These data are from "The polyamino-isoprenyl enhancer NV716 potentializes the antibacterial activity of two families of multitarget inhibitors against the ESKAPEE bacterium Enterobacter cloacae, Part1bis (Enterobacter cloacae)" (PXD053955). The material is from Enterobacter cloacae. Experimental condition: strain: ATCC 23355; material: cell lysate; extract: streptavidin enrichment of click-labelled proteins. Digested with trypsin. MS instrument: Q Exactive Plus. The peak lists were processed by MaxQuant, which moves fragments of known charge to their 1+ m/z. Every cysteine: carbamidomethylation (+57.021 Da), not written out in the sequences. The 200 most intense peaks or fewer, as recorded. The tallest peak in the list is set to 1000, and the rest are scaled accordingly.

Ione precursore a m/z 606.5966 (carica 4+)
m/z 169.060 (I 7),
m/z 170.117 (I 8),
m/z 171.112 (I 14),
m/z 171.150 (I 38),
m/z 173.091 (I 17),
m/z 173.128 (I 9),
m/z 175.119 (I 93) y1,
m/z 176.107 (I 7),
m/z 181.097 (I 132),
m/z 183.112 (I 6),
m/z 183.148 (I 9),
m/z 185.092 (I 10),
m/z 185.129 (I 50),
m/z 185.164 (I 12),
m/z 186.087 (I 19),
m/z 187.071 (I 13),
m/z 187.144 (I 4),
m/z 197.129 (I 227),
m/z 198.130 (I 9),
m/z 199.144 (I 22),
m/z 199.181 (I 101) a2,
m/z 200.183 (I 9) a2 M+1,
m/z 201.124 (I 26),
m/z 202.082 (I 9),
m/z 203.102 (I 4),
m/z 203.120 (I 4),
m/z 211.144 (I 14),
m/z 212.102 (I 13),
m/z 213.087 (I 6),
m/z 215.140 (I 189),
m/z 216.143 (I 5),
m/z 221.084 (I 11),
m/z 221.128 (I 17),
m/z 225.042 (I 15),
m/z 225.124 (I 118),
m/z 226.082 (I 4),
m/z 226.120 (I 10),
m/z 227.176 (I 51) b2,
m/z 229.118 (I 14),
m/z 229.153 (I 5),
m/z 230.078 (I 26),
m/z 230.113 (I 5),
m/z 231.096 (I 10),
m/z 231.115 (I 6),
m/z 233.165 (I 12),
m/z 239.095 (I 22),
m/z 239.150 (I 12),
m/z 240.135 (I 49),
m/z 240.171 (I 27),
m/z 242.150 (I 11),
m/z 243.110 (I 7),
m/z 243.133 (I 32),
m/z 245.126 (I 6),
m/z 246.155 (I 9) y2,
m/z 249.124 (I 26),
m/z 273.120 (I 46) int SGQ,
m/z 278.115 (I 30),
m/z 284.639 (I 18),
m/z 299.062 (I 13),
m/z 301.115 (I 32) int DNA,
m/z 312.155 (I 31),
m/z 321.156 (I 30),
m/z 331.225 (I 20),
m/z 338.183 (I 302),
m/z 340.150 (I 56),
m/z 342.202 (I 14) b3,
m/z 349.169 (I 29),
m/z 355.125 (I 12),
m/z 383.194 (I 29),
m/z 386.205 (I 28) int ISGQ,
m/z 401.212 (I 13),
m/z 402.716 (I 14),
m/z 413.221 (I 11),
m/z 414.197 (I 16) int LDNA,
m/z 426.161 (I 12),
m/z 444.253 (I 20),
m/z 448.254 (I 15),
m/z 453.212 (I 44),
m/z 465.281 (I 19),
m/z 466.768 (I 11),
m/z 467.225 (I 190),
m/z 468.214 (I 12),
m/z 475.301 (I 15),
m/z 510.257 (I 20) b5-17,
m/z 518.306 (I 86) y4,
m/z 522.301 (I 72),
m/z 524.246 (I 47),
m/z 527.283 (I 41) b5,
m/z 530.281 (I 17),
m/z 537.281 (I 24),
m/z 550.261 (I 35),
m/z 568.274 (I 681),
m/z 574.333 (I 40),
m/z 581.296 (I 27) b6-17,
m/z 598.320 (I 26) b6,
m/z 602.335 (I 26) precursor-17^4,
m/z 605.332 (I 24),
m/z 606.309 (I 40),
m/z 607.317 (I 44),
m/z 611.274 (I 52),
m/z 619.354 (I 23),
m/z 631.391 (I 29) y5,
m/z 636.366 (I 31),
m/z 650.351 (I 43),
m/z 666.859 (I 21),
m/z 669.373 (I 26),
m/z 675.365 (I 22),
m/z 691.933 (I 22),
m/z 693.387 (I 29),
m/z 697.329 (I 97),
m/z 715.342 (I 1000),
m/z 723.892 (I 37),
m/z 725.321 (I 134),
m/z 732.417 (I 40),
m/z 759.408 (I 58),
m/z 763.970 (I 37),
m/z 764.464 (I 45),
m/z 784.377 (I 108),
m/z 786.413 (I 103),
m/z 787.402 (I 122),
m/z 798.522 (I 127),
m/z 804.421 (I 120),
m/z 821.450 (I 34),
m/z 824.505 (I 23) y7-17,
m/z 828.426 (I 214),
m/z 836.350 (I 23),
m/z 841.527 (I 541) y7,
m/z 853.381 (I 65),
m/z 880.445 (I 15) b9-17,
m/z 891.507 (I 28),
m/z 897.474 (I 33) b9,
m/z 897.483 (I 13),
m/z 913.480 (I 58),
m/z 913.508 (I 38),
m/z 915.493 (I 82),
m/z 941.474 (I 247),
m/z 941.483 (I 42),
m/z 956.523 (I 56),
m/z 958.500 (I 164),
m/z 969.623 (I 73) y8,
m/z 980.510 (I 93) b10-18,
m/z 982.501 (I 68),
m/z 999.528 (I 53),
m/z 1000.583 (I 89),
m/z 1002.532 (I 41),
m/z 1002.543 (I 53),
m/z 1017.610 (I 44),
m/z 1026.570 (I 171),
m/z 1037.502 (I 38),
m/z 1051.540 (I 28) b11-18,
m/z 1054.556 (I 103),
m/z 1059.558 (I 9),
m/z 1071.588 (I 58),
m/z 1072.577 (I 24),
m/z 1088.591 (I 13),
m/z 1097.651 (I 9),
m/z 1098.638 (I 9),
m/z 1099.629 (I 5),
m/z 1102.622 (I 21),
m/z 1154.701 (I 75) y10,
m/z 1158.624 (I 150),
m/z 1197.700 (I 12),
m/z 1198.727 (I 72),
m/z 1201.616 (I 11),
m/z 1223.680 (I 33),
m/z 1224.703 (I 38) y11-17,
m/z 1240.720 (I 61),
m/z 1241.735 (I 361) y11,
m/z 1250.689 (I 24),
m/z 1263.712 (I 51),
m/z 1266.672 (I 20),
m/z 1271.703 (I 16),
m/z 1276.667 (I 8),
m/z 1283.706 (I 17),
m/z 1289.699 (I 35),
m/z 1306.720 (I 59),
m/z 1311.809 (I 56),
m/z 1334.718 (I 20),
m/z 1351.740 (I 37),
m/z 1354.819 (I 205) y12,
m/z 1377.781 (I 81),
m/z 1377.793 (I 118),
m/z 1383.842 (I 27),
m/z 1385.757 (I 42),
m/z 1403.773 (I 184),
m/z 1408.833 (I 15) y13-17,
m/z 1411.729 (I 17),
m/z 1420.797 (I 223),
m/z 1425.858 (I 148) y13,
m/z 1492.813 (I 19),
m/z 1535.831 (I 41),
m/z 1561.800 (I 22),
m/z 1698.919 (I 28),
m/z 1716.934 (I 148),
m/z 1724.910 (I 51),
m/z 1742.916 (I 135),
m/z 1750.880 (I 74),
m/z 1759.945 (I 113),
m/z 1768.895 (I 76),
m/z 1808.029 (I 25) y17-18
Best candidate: LLDNAAADLTAISGQKPLITK[+43.0058]AR (confidence 80%); alternatively other (confidence 20%)
Neutral mass: 2422.357 Da